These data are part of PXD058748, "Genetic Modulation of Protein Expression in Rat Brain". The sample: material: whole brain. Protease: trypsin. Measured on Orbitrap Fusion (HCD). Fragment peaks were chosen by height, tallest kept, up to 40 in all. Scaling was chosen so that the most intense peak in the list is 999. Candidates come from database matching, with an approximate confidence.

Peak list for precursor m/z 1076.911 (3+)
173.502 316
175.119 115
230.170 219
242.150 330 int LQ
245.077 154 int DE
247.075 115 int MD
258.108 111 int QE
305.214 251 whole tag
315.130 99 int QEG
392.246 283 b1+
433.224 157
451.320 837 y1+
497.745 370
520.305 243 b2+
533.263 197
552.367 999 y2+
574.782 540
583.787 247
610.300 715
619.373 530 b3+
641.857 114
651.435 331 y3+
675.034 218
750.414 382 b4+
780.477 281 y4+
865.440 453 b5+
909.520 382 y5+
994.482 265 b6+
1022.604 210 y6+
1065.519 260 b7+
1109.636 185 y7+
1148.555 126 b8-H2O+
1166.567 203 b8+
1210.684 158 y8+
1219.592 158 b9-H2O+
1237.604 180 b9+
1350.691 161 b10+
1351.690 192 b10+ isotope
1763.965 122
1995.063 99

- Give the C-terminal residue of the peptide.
  That is lysine (K).

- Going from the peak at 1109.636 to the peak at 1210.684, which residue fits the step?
  Gap of 101.048 observed, consistent with residue mass 101.048 for threonine (T).

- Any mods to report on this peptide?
  Yes; a TMTpro tag on the N-terminus and a TMTpro tag on K24.

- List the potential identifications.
  [+304.2071]-SQVMDEATALQLQEGLTSIEEVTK[+304.2071], secure, 99%